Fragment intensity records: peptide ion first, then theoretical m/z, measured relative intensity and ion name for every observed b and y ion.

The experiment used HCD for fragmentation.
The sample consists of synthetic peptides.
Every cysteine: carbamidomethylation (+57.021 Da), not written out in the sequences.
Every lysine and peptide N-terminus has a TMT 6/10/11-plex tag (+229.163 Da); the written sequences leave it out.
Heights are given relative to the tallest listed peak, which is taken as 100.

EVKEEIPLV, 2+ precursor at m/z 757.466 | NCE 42
'231.170','9'[y(2)] '328.223','8'[y(3)] '359.213','14'[b(1)] '458.281','8'[b(2)] '472.794','25'[b(4)^2] '537.316','100'[b(5)^2] '593.858','14'[b(6)^2] '642.384','5'[b(7)^2] '698.926','1'[b(8)^2] '815.539','4'[b(3)]
'944.582','8'[b(4)] '1073.624','13'[b(5)] '1186.708','1'[b(6)]

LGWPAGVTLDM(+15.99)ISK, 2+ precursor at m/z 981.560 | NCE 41
'343.254','52'[b(1)] '376.276','32'[y(1)] '400.276','100'[b(2)] '463.308','38'[y(2)] '576.392','11'[y(3)] '586.355','50'[b(3)] '683.408','4'[b(4)] '754.445','8'[b(5)] '811.466','13'[b(6)] '838.454','1'[y(5)]
'910.535','6'[b(7)] '1011.582','4'[b(8)] '1124.667','1'[b(9)] '1208.676','3'[y(9)] '1239.693','5'[b(10)]

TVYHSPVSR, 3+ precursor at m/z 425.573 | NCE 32
'175.119','40'[y(1)] '229.640','9'[y(4)^2] '262.151','6'[y(2)] '331.218','10'[b(1)] '341.685','4'[y(6)^2] '361.219','8'[y(3)] '365.708','11'[b(4)^2] '409.224','12'[b(5)^2] '430.286','47'[b(2)] '458.272','64'[y(4)]
'545.304','46'[y(5)] '550.801','7'[b(8)^2] '593.350','100'[b(3)] '682.363','8'[y(6)] '730.409','4'[b(4)] '817.441','3'[b(5)]

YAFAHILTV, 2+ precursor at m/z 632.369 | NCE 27
'110.071','8'[imm H] '219.134','5'[y(2)] '332.218','2'[y(3)] '410.221','100'[b(5)^2] '445.302','1'[y(4)] '466.763','74'[b(6)^2] '523.305','47'[b(7)^2] '573.829','21'[b(8)^2] '611.339','2'[b(3)] '682.376','14'[b(4)]
'819.435','12'[b(5)] '932.519','4'[b(6)]

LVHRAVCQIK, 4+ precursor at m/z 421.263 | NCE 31
'245.832','2'[b(4)^3] '269.511','2'[b(5)^3] '290.194','1'[b(3)^2] '302.534','4'[b(6)^3] '343.254','4'[b(1)] '355.878','6'[b(7)^3] '368.245','6'[b(4)^2] '376.276','100'[y(1)] '389.228','2'[y(4)^2] '398.564','5'[b(8)^3]
'403.764','10'[b(5)^2] '442.323','5'[b(2)] '453.298','27'[b(6)^2] '489.360','17'[y(2)] '533.313','28'[b(7)^2] '552.331','3'[y(7)^2] '597.342','37'[b(8)^2] '617.418','2'[y(3)]

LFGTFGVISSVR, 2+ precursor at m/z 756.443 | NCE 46
'175.119','100'[y(1)] '274.187','15'[y(2)] '343.254','81'[b(1)] '359.216','2'[y(7)^2] '361.219','12'[y(3)] '448.251','16'[y(4)] '490.323','28'[b(2)] '547.344','28'[b(3)] '561.336','9'[y(5)] '648.392','54'[b(4)]
'660.404','3'[y(6)] '717.425','11'[y(7)] '795.460','27'[b(5)] '852.482','89'[b(6)] '864.494','9'[y(8)] '951.550','22'[b(7)] '965.541','3'[y(9)] '1022.563','11'[y(10)] '1064.634','3'[b(8)] '1169.631','12'[y(11)]

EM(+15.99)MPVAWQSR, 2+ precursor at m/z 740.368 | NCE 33
'175.119','50'[y(1)] '359.213','100'[b(1)] '637.289','25'[b(3)] '833.410','25'[b(5)] '843.447','100'[y(7)] '904.447','50'[b(6)] '974.488','25'[y(8)]

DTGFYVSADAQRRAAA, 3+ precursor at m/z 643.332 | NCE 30
'161.092','2'[y(2)] '336.699','5'[y(6)^2] '345.197','9'[b(1)] '372.217','100'[y(7)^2] '388.230','3'[y(4)] '429.731','3'[y(8)^2] '503.266','5'[b(3)] '650.335','31'[b(4)] '713.365','4'[y(13)^2] '741.876','4'[y(14)^2]
'792.400','18'[y(15)^2] '813.398','31'[b(5)] '912.466','15'[b(6)] '999.498','19'[b(7)] '1185.562','20'[b(9)]

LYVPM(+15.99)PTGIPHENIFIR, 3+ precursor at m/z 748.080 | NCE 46
'175.119','24'[y(1)] '288.203','4'[y(2)] '343.254','49'[b(1)] '435.271','5'[y(3)] '464.754','7'[y(7)^2] '506.318','94'[b(2)] '513.280','1'[y(8)^2] '548.355','4'[y(4)] '605.386','100'[b(3)] '662.398','16'[y(5)]
'702.439','5'[b(4)] '791.441','18'[y(6)] '849.474','6'[b(5)] '928.500','7'[y(7)] '1025.553','21'[y(8)] '1195.658','2'[y(10)] '1393.759','2'[y(12)]

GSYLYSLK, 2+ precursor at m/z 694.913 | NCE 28
'287.192','25'[b(1)] '374.224','39'[b(2)] '376.276','100'[y(1)] '489.360','31'[y(2)] '537.287','52'[b(3)] '576.392','65'[y(3)] '650.371','73'[b(4)] '739.455','78'[y(4)] '813.434','39'[b(5)] '852.539','27'[y(5)]
'900.466','22'[b(6)] '1013.551','22'[b(7)] '1015.603','14'[y(6)] '1102.635','8'[y(7)]

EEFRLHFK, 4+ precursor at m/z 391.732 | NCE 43
'330.705','3'[y(3)^2] '359.213','49'[b(1)] '376.276','100'[y(1)] '396.216','62'[b(4)^2] '452.758','3'[b(5)^2] '488.255','64'[b(2)] '521.288','2'[b(6)^2] '523.344','33'[y(2)] '538.832','1'[y(6)^2] '635.324','27'[b(3)]
'660.403','2'[y(3)] '791.425','1'[b(4)] '904.509','3'[b(5)]

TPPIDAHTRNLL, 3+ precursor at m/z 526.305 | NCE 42
'132.102','3'[y(1)] '331.218','100'[b(1)] '377.221','8'[y(6)^2] '412.741','1'[y(7)^2] '428.271','8'[b(2)] '481.269','1'[b(7)^2] '515.330','4'[y(4)] '609.843','1'[b(9)^2] '616.378','19'[y(5)] '623.849','1'[y(11)^2]
'638.407','3'[b(4)] '666.865','1'[b(10)^2] '753.434','21'[y(6)] '824.472','11'[y(7)] '939.501','8'[y(8)] '1052.585','1'[y(9)] '1149.637','2'[y(10)]